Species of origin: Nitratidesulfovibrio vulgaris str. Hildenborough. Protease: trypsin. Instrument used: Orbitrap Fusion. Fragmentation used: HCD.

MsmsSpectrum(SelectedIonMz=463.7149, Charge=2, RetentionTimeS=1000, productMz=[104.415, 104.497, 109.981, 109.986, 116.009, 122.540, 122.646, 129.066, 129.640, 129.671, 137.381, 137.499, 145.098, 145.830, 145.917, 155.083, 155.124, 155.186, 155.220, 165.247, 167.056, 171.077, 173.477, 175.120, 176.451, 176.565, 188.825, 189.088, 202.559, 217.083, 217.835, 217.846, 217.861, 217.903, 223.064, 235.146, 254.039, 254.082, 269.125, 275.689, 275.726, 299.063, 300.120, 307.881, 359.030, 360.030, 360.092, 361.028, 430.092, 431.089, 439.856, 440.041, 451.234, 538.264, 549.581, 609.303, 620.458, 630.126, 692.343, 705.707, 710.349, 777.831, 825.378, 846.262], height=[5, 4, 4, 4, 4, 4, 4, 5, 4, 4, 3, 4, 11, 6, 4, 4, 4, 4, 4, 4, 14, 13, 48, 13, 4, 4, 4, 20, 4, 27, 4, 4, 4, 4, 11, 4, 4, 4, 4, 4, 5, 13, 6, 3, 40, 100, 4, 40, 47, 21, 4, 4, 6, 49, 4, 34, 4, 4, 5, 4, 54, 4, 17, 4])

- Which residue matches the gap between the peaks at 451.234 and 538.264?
  Gap of 87.030 observed, consistent with residue mass 87.032 for serine (S).

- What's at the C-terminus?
  Arginine (R)

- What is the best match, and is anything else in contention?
  TDTASFER
Estimated confidence: 0.99

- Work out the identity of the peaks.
  175.120 y1 +R
451.234 y3 +FE
538.264 y4 +S
609.303 y5 +A
710.349 y6 +T
825.378 y7 +D
217.083 b2 +TD
692.343 y6-H2O
300.120 b3-H2O
189.088 a2

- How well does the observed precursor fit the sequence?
  Theory gives m/z 463.7143; the error is then +1.2 ppm.

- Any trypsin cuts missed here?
  No, none.

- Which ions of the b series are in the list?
  b2.

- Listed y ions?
  y1, y3, y4, y5, y6 and y7.